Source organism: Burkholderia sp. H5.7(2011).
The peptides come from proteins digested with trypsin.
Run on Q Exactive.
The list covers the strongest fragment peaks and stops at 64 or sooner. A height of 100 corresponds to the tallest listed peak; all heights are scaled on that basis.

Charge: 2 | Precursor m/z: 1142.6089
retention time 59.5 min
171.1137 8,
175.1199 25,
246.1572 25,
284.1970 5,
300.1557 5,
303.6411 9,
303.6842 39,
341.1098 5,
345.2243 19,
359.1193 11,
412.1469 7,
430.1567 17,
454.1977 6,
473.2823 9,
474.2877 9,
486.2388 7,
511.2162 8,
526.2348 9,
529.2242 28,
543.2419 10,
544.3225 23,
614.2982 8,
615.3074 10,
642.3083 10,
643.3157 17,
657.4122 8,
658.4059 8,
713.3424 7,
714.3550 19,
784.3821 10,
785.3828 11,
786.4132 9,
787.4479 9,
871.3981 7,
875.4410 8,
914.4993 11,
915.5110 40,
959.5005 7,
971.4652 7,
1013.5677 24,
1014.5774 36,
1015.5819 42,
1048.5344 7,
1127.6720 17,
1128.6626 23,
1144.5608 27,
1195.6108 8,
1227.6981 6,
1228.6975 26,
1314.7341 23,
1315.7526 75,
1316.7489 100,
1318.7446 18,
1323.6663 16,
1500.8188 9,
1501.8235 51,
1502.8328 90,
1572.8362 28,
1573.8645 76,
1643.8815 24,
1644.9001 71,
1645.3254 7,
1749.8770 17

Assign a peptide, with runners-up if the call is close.
  VAEGGDIAAWSTLVQELAQVAR, very strong

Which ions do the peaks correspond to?
175.1199 = y_1, 246.1572 = y_2, 345.2243 = y_3, 473.2823 = y_4, 544.3225 = y_5, 657.4122 = y_6, 914.4993 = y_8, 1013.5677 = y_9, 1227.6981 = y_11, 1314.7341 = y_12, 1500.8188 = y_13, 171.1137 = b_2, 300.1557 = b_3, 529.2242 = b_6, 642.3083 = b_7, 713.3424 = b_8, 784.3821 = b_9, 1048.5344 = y_20-H2O^2+, 511.2162 = b_6-H2O, 359.1193 = EGGD internal

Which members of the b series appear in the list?
b2, b3, b6, b7, b8 and b9.